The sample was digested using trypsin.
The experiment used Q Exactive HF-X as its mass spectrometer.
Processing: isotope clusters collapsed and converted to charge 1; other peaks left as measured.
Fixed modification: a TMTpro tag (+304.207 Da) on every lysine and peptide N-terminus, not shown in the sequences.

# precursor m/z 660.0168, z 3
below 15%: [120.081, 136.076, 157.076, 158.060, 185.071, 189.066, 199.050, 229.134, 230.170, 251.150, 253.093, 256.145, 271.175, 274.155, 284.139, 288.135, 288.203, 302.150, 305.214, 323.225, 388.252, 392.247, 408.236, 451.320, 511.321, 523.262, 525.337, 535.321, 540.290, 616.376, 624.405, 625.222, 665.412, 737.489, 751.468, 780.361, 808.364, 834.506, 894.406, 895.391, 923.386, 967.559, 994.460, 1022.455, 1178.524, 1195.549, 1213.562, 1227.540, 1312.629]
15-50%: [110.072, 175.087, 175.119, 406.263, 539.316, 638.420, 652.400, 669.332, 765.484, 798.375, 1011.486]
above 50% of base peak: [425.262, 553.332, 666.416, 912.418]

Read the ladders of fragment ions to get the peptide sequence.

The precursor is at m/z 660.0168, its charge is 3+, and its neutral mass is 1977.029 Da.

y series (read from the C-terminus; start 19.018, water plus a proton):
y1 175.119: +156.101 = R
y2 288.203: +113.084 = L/I
y3 425.262: +137.059 = H
y4 540.290: +115.028 = D
y5 669.332: +129.042 = E
y6 798.375: +129.043 = E
y7 912.418: +114.043 = N
y8 1011.486: +99.068 = V
y 1213.562: +202.076 = possibly A + M, or C + V, or D + S, or T + T (order not shown)
y 1312.629: +99.067 = V
Between the last y ion and the whole peptide (MH+): 665.41 = residues not identified by this step

b ladder as read from the N-terminus, with a proton (1.007) as the base:
b1 406.263: +405.256 = T with the terminal +304.21
b2 553.332: +147.069 = F
b3 666.416: +113.084 = L/I
b4 765.484: +99.068 = V
b 967.559: +202.075 = possibly A + M, or C + V, or D + S (order not shown)

Putting the steps together: TFLV<gap 202.075>VNEEDHLR. This is not a full sequence. Each L may be isoleucine.

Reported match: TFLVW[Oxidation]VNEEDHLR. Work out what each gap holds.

- W[Oxidation]: calculated 202.074, observed 202.075
The whole peptide comes to 1977.028 Da, against 1977.029 measured.

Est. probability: 90%
Assignments:
  666.416 b3+
  553.332 b2+
  425.262 y3+
  912.418 y7+
  765.484 b4+
  1011.486 y8+
  175.119 y1+
  406.263 b1+
  110.072 imm(H)
  638.420 a3+
  669.332 y5+
  798.375 y6+
  895.391 y7-NH3+
  1213.562 y9+
  540.290 y4+
  120.081 imm(F)
  1195.549 y9-H2O+
  525.337 a2+
  535.321 b2-H2O+
  274.155 internal-VW[Oxidation]-CO
  288.203 y2+
  967.559 b5+
  408.236 y3-NH3+
  780.361 y6-H2O+
  305.214 intact tag
  737.489 a4+
  251.150 internal-HL
  994.460 y8-NH3+
  302.150 internal-VW[Oxidation]
  1312.629 y10+
  253.093 internal-DH
  523.262 y4-NH3+
  271.175 y2-NH3+
  894.406 y7-H2O+